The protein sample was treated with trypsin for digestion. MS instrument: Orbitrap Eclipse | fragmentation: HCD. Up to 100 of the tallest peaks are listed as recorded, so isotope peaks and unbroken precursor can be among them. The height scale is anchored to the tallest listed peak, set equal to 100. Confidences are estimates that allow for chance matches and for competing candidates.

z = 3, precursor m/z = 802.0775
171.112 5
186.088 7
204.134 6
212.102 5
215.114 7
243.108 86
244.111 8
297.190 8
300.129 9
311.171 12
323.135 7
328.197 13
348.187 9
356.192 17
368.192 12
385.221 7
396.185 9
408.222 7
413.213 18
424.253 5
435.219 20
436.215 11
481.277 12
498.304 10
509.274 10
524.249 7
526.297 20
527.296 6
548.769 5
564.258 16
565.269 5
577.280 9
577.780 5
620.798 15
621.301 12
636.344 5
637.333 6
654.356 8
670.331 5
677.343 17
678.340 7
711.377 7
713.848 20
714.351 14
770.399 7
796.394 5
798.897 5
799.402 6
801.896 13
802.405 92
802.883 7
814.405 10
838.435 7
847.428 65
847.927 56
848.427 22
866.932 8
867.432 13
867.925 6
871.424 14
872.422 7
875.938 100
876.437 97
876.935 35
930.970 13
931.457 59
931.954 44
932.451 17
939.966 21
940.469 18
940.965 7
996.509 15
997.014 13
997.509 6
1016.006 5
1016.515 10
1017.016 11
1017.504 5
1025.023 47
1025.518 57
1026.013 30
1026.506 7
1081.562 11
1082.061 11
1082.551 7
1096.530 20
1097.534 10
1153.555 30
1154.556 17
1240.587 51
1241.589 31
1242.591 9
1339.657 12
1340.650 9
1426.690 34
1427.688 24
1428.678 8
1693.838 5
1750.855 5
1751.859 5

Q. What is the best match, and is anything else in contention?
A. GGQIGLQGPGLSVSGPQGHLESGSGK (99%)

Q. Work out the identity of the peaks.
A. int(IG) at 171.112; int(GQ) at 186.088; y2 at 204.134; int(GPG) at 212.102; a3 at 215.114; b3 at 243.108; b3 iso1 at 244.111; a4 at 328.197; y4 at 348.187; b4 at 356.192; a5 at 385.221; b5-NH3 at 396.185; b5 at 413.213; y5 at 435.219; y9^2+ at 436.215; a6 at 498.304; b6-NH3 at 509.274; b6 at 526.297; b6 iso1 at 527.296; y11^2+ at 548.769; y6 at 564.258; y12^2+ at 577.280; y12^2+ iso1 at 577.780; y13^2+ at 620.798; y13^2+ iso1 at 621.301; b7-H2O at 636.344; b7-NH3 at 637.333; b7 at 654.356; y14^2+ at 670.331; y7 at 677.343; b8 at 711.377; y15^2+ at 713.848; y15^2+ iso1 at 714.351; p-NH3^3+ at 796.394; y17^2+ at 798.897; y17^2+ iso1 at 799.402; y8 at 814.405; y18^2+ at 847.428; y18^2+ iso1 at 847.927; y18^2+ iso2 at 848.427; y19-H2O^2+ at 866.932; y19-H2O^2+ iso1 at 867.432; y9 at 871.424; y9 iso1 at 872.422; y19^2+ at 875.938; y19^2+ iso1 at 876.437; y19^2+ iso2 at 876.935; y20-NH3^2+ at 931.457; y20-NH3^2+ iso1 at 931.954; y20-NH3^2+ iso2 at 932.451; y20^2+ at 939.966; y20^2+ iso1 at 940.469; y20^2+ iso2 at 940.965; y21^2+ at 996.509; y21^2+ iso1 at 997.014; y21^2+ iso2 at 997.509; y22-H2O^2+ at 1016.006; y22-NH3^2+ at 1016.515; y22-NH3^2+ iso1 at 1017.016; y22^2+ at 1025.023; y22^2+ iso1 at 1025.518; y22^2+ iso2 at 1026.013; y22^2+ iso3 at 1026.506; y23^2+ at 1081.562; y23^2+ iso1 at 1082.061; y11 at 1096.530; y11 iso1 at 1097.534; y12 at 1153.555; y12 iso1 at 1154.556; y13 at 1240.587; y13 iso1 at 1241.589; y13 iso2 at 1242.591; y14 at 1339.657; y14 iso1 at 1340.650; y15 at 1426.690; y15 iso1 at 1427.688; y18 at 1693.838; y19 at 1750.855; y19 iso1 at 1751.859

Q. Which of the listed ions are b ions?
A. b3, b4, b5, b6, b7 and b8.

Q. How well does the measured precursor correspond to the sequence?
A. The deviation from the calculated m/z of 802.0787 is -1.5 ppm.